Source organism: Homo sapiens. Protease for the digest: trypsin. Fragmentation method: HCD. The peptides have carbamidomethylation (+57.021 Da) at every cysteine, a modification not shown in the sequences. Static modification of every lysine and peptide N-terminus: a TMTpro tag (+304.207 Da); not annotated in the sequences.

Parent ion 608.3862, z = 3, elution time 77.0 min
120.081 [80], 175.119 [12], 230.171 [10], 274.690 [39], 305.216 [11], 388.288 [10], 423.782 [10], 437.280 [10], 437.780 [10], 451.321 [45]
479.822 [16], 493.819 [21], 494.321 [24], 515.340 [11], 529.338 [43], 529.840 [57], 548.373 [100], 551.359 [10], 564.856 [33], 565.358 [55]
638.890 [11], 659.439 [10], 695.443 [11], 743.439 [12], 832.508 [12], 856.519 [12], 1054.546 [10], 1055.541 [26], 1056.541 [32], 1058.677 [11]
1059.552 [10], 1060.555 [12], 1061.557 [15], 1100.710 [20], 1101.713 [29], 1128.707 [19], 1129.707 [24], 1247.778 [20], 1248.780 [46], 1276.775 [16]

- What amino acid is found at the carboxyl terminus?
  Lysine, K.

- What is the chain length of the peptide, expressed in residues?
  It contains 11 residues.

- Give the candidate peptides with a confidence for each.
  RIEGLLAAFPK
Probability: 0.99

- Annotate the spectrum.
  120.081 imm F; 274.690 y2++; 305.216 whole tag; 437.280 b5++; 437.780 b5++ M+1; 451.321 y1; 493.819 b6++; 494.321 b6++ M+1; 529.338 b7++; 529.840 b7++ M+1; 548.373 y2; 564.856 b8++; 695.443 y3; 743.439 b4-NH3; 856.519 b5-NH3; 1100.710 a8; 1128.707 b8; 1129.707 b8 M+1